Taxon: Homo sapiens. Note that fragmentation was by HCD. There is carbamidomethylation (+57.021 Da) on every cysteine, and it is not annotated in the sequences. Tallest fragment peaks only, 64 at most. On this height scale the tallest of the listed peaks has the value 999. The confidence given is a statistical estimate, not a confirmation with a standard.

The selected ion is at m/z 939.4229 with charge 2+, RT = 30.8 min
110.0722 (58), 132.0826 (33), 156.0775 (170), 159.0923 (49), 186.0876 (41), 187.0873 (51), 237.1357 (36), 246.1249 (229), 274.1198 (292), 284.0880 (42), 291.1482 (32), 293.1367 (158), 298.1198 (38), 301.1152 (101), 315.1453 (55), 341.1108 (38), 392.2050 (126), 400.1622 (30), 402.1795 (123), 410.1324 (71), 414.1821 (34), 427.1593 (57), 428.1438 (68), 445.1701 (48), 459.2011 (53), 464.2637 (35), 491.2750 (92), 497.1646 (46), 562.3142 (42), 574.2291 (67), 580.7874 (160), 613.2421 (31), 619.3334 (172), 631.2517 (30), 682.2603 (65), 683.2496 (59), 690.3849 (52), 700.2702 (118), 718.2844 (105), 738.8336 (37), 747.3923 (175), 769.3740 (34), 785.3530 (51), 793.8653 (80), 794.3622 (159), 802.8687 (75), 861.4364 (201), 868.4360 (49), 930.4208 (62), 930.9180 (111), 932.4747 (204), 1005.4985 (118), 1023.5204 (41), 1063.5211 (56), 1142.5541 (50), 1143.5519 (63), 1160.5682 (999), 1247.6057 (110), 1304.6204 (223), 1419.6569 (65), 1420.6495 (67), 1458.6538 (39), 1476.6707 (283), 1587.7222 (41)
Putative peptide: SWQGDGSPMANGAGAVVHH - 99%
PTMs: none
Elemental formula: C79H116N26O26S
Monoisotopic mass: 1876.8275 Da
Explained intensity: 82%
Precursor neutral mass: 1876.831 Da
Labelled peaks:
110.0722 58 H immonium
132.0826 33 unassigned
156.0775 170 y1
159.0923 49 W immonium
186.0876 41 internal QG
187.0873 51 unassigned
237.1357 36 internal VH
246.1249 229 a2
274.1198 292 b2
284.0880 42 unassigned
291.1482 32 unassigned
293.1367 158 y2
298.1198 38 unassigned
301.1152 101 internal QGD
315.1453 55 internal WQ
341.1108 38 unassigned
392.2050 126 y3
400.1622 30 unassigned
402.1795 123 b3
410.1324 71 unassigned
414.1821 34 internal PMAN
427.1593 57 unassigned
428.1438 68 unassigned
445.1701 48 unassigned
459.2011 53 b4
464.2637 35 unassigned
491.2750 92 y4
497.1646 46 unassigned
562.3142 42 y5
574.2291 67 b5
580.7874 160 y12++
613.2421 31 b6-H2O
619.3334 172 y6
631.2517 30 b6
682.2603 65 unassigned
683.2496 59 unassigned
690.3849 52 unassigned
700.2702 118 b7-H2O
718.2844 105 b7
738.8336 37 y16++
747.3923 175 y8
769.3740 34 unassigned
785.3530 51 unassigned
793.8653 80 y17-H2O++
794.3622 159 y17-NH3++
802.8687 75 y17++
861.4364 201 y9
868.4360 49 unassigned
930.4208 62 parent-H2O++
930.9180 111 parent-NH3++
932.4747 204 y10
1005.4985 118 unassigned
1023.5204 41 unassigned
1063.5211 56 y11
1142.5541 50 unassigned
1143.5519 63 y12-NH3
1160.5682 999 y12
1247.6057 110 y13
1304.6204 223 y14
1419.6569 65 y15
1420.6495 67 y15 13C
1458.6538 39 y16-H2O
1476.6707 283 y16
1587.7222 41 unassigned